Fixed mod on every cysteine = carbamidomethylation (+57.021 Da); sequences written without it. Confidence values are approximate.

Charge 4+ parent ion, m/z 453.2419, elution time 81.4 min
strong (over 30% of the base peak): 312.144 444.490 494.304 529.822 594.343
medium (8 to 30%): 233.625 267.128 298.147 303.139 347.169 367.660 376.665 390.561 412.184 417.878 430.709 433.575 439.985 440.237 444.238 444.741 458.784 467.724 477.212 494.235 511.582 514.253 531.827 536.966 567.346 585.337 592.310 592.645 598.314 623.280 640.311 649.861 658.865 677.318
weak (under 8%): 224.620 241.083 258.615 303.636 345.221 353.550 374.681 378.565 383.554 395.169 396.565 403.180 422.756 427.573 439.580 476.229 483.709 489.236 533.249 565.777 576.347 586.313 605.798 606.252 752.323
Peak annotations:
- b5-H2O++, 303.139
- b5++, 312.144
- y6++, 345.221
- y10+++, 353.550
- b6-H2O++, 367.660
- b6++, 376.665
- b3, 395.169
- y11+++, 396.565
- b7-H2O++, 403.180
- b7++, 412.184
- y12+++, 439.580
- y8++, 458.784
- b4-H2O, 476.229
- b4-NH3, 477.212
- b4, 494.235
- y9++, 494.304
- y10++, 529.822
- y5, 576.347
- y11-H2O++, 585.337
- y11++, 594.343
- b5-NH3, 606.252
- b5, 623.280
- y12-H2O++, 649.861
- y12++, 658.865
- b6, 752.323
Peptide: QHEVEEAANILTATRK
Chance of being right: 99%
Not ruled out: none
Modified residues: none
Monoisotopic mass: 1808.9381 Da
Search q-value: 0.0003
Neutral mass: 1808.938 Da
Stretches of unproven order: Q1-E3, N9-I10, T12-K16

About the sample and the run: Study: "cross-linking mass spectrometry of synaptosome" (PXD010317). The sample under study is from Mus musculus. The sample: run type: fraction series; strain: C57BL/6; material: cerebellum; extract: synaptosome fraction; treatment: DSSO cross-linking; fraction: SCX fraction 19. The digest was prepared with trypsin. MS/MS on LTQ Orbitrap Elite, fragmentation by CID.